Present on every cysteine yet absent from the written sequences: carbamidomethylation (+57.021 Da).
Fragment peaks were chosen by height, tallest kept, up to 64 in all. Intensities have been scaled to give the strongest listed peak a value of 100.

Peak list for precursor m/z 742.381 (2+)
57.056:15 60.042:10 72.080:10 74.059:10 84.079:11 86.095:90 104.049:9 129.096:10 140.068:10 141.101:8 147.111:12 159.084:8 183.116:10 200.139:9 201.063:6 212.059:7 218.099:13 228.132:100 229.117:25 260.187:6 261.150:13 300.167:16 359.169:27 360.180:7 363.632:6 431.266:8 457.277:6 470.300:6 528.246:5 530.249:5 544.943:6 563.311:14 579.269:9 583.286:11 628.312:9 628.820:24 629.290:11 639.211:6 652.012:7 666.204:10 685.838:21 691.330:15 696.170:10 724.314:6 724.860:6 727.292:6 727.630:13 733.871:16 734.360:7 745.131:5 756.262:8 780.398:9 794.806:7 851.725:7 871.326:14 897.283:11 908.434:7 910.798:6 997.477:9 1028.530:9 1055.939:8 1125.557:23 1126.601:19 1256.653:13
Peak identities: 147.111 is y1; 261.150 is y2; 431.266 is y4; 1028.530 is y9; 1256.653 is y11; 628.820 is y11++; 685.838 is y12++; 228.132 is b2; 359.169 is b3; 300.167 is y3-H2O; 200.139 is a2; 733.871 is precursor-NH3++; 72.080 is V immonium; 74.059 is T immonium; 84.079 is K-NH3 immonium; 86.095 is L/I immonium
Ranking:
1. INMPTFEVVLGNK + a sodium ion in place of a proton (+21.982 Da) (site open) [0.90]
Taxon: Haloferax mediterranei

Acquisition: The sample material stems from Haloferax mediterranei ATCC 33500. Recorded for this sample: strain: R-4 (ATCC 33500); material: membrane fraction (detergent micelles); genotype: wild type; treatment: anaerobic with 50 mM nitrate (denitrifying); time: 6 days anaerobic incubation; medium: 20% salt water with 0.5% yeast extract; extract: Triton X-100 solubilised membrane proteins; method: reversed-phase peptide LC, positive ESI QTOF, Auto MS/MS. Proteins were subjected to digestion with trypsin. Note that fragmentation was by CID.